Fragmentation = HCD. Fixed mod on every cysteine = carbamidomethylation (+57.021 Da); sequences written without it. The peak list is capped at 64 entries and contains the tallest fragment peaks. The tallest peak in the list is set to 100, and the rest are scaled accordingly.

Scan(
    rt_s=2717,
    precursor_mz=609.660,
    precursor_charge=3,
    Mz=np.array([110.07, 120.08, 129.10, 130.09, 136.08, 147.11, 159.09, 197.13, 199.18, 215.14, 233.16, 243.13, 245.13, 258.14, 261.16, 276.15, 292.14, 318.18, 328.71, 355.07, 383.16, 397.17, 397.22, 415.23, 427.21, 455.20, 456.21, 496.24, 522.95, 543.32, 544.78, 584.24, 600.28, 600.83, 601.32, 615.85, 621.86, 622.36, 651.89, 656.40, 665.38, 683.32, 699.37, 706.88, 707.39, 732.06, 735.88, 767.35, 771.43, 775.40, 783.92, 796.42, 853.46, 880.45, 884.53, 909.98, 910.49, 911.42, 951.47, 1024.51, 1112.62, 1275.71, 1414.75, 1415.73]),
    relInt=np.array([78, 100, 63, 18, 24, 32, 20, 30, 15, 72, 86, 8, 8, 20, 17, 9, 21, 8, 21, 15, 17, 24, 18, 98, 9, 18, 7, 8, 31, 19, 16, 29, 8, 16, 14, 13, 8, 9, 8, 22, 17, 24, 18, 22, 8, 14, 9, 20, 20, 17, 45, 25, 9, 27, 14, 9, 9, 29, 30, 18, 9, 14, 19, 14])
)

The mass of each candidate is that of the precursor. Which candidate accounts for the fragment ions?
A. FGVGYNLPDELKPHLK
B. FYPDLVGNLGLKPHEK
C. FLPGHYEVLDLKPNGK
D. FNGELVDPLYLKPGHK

C - FLPGHYEVLDLKPNGK. Count of matched b and y ions: 1 for A, 3 for B, 12 for C and 1 for D.

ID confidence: strong
Peak identities:
110.07  H immonium
120.08  F immonium
129.10  y_1-18
130.09  y_1-17
136.08  Y immonium
147.11  y_1
233.16  a_2
261.16  b_2
292.14  internal-PGH
318.18  y_3
328.71  y_6(2+)
397.22  b_4-18
415.23  b_4
455.20  internal-PGHY
522.95  y_14(3+)
543.32  y_5
584.24  internal-PGHYE
656.40  y_6
683.32  internal-PGHYEV
706.88  b_12(2+)
771.43  y_7
775.40  y_14-17(2+)
783.92  y_14(2+)
884.53  y_8
1112.62  y_10